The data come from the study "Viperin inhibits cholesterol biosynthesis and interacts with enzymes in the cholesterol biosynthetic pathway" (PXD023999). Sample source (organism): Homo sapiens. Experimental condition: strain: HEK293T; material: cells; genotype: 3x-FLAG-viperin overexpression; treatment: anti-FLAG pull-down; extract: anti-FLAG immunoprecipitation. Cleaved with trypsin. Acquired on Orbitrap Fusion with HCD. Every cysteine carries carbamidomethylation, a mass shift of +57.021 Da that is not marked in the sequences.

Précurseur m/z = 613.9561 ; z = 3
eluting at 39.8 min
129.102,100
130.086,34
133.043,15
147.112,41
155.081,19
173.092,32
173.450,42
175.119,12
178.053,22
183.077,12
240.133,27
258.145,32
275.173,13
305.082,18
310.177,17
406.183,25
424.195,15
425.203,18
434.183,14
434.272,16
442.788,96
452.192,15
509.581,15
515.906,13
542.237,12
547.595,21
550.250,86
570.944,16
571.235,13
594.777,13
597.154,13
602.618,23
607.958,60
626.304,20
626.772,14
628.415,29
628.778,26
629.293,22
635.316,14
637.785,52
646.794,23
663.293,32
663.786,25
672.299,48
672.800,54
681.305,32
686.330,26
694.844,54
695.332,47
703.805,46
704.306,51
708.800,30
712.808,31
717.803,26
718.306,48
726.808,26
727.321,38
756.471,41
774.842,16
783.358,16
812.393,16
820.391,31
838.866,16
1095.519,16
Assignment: EAGGHHRPEFSSCLQK 99%
Error: -0.9 ppm | Share of listed intensity explained: 42% | Backbone bonds with an ion: 10 of 15 | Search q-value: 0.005 | Source protein: Lanosterol synthase (LSS, P48449) | Organism: Homo sapiens | Measured neutral mass: 1838.846 Da | Order taken from the database: G3-H5, P8-S11
Assignments: {"y1": 147.112, "y2": 275.173, "y5": 635.316, "y9": 1095.519, "y10²⁺": 626.304, "y11²⁺": 694.844, "y14²⁺": 820.391, "y15³⁺": 570.944, "b5": 452.192, "b12²⁺": 646.794, "b13²⁺": 726.808, "b14²⁺": 783.358, "y1-H2O": 129.102, "y1-NH3": 130.086, "y2-NH3": 258.145, "y11-NH3²⁺": 686.330, "b2-H2O": 183.077, "b5-H2O": 434.183, "b6-H2O": 571.235, "b12-H2O²⁺": 637.785, "b13-H2O²⁺": 717.803, "b13-NH3²⁺": 718.306, "b14-NH3²⁺": 774.842, "b15-NH3²⁺": 838.866, "a2": 173.092, "a5": 424.195, "precursor-H2O³⁺": 607.958, "immonium C(cam)": 133.043}